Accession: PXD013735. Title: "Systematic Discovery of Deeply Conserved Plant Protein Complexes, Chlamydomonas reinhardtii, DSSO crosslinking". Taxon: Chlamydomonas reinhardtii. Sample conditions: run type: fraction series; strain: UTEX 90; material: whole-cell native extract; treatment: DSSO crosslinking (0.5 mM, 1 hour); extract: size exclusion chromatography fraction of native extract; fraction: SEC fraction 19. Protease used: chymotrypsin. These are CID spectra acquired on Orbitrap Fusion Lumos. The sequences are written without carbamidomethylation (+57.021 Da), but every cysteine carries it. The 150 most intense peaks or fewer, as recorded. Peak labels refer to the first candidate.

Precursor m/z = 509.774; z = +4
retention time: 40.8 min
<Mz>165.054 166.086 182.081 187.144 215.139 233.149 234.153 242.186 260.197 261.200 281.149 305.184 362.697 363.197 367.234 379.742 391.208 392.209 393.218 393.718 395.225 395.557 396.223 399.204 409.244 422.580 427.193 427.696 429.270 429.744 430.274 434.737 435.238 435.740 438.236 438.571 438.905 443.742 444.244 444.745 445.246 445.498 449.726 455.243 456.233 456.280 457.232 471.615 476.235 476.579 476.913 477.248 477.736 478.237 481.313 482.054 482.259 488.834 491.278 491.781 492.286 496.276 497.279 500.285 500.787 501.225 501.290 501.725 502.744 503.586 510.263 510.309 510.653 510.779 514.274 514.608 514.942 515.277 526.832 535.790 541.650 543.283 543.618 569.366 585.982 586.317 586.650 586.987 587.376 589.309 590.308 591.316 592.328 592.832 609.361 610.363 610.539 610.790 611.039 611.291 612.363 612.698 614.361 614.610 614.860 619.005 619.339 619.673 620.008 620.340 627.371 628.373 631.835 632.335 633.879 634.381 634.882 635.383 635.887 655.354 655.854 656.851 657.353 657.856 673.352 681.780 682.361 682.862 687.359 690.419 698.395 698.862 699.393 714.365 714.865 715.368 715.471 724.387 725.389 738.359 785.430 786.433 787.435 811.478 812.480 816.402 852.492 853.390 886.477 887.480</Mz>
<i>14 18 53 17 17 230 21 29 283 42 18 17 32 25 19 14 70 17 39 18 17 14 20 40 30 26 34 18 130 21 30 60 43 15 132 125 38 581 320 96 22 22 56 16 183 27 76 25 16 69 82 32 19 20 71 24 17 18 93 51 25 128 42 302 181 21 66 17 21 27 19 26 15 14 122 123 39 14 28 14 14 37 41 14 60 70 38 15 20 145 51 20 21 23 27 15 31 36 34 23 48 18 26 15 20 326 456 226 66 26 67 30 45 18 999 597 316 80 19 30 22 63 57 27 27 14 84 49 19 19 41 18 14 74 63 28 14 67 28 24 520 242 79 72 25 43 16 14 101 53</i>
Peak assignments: y1 182.081 | y2 281.149 | y5^2+ 305.184 | y6^2+ 362.697 | y6^2+ M+1 363.197 | b10^3+ 395.225 | b10^3+ M+1 395.557 | y3 409.244 | b11^3+ 438.236 | b11^3+ M+1 438.571 | b11^3+ M+2 438.905 | b12^3+ 476.579 | b12^3+ M+1 476.913 | b12^3+ M+2 477.248 | y4 496.276 | y4 M+1 497.279 | b13^3+ 514.274 | b13^3+ M+1 514.608 | b13^3+ M+2 514.942 | b13^3+ M+3 515.277 | b9^2+ 535.790 | b14^3+ 543.283 | b14^3+ M+1 543.618 | b4 569.366 | b15^3+ 585.982 | b15^3+ M+1 586.317 | b15^3+ M+2 586.650 | b15^3+ M+3 586.987 | b10^2+ 592.328 | b10^2+ M+1 592.832 | y5 609.361 | y5 M+1 610.363 | b16^3+ 619.005 | b16^3+ M+1 619.339 | b16^3+ M+2 619.673 | b16^3+ M+3 620.008 | b11^2+ 656.851 | b11^2+ M+1 657.353 | b11^2+ M+2 657.856 | b12^2+ 714.365 | b12^2+ M+1 714.865 | b12^2+ M+2 715.368 | y6 724.387 | y6 M+1 725.389
Sequence: QRRKGTEVDIEDISKVY (99%)
Modified residues: none
Chemical formula: C87H146N26O30
Intensity explained: 27%
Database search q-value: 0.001
Protein match: RuvB-like helicase (CHLRE_10g442700v5, A8II71)
Position in protein: 413-429
Organism: Chlamydomonas reinhardtii
Termini: one end was not made by the enzyme
Order not fixed by the main ion series: Q1-K4, G5-D9